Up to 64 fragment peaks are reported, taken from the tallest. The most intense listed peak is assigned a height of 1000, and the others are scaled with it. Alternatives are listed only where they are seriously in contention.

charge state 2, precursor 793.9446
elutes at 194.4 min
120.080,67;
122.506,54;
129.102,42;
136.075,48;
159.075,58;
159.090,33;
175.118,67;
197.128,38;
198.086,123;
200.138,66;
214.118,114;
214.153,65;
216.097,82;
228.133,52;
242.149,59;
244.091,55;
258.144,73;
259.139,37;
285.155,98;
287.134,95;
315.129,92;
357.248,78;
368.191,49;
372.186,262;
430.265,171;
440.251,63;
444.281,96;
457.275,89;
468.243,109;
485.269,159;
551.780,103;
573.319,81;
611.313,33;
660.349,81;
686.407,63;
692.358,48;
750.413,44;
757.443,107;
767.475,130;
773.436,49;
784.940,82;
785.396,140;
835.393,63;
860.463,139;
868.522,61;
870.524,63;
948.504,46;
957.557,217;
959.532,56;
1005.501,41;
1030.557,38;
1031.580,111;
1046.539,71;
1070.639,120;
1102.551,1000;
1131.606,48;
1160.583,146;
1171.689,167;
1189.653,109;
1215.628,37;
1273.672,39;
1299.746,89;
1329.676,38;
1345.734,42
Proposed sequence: GSAAQTLSLALESPLK selected as M+1 [high, 90%]
Formula: C69H120N18O24
Backbone bonds with an ion: 11 of 15
Neutral mass: 1585.875 Da (M+1 peak)
Peak identities: 357.25 y(3), 444.28 y(4), 573.32 y(5), 686.41 y(6), 757.44 y(7), 870.52 y(8), 957.56 y(9), 1070.64 y(10), 1171.69 y(11), 1299.75 y(12), 216.10 b(3), 287.13 b(4), 129.10 y(1)-H2O, 198.09 b(3)-H2O, 611.31 b(7)-H2O, 259.14 a(4)
Likely interfering peptide: SAVNIPGLSAEIMER, 2+, precursor 793.91. Ions: 159.08 b(2), 175.12 y(1), 258.14 b(3), 372.19 b(4), 485.27 b(5), 835.39 y(7), 1005.50 y(9), 1102.55 y(10), 1215.63 y(11), 1329.68 y(12)

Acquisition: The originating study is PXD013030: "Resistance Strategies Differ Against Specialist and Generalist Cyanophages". Sample conditions: organism: Synechococcus; treatment: cyanophage infection. The digestion used trypsin. Acquired on Q Exactive with HCD.